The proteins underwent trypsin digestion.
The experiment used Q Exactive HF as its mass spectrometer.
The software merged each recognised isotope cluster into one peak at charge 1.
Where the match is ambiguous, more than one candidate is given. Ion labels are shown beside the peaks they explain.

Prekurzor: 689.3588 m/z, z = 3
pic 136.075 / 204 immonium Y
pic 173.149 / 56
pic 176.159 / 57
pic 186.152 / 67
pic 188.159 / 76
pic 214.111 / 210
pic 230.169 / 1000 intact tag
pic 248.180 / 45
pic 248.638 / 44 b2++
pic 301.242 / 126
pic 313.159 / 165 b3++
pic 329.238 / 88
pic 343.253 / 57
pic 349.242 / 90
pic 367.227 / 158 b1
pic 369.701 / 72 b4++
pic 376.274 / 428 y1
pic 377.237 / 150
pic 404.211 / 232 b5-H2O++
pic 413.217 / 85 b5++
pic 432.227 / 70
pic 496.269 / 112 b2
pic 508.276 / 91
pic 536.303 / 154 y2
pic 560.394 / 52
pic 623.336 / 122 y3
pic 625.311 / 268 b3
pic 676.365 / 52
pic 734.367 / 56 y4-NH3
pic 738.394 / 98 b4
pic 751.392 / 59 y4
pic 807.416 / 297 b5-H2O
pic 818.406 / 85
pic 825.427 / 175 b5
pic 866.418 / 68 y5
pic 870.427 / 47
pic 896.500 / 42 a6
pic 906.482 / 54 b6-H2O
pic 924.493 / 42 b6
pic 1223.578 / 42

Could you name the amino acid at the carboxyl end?
The residue is lysine (K).

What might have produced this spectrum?
(+229.16)-HEELSVLYDQSC(+57.02)K(+229.16) [0.99]

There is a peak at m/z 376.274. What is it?
At m/z 376.274 the ion is y1, which denotes the last residue (K), charge 1+.

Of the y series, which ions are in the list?
y1, y2, y3, y4 and y5.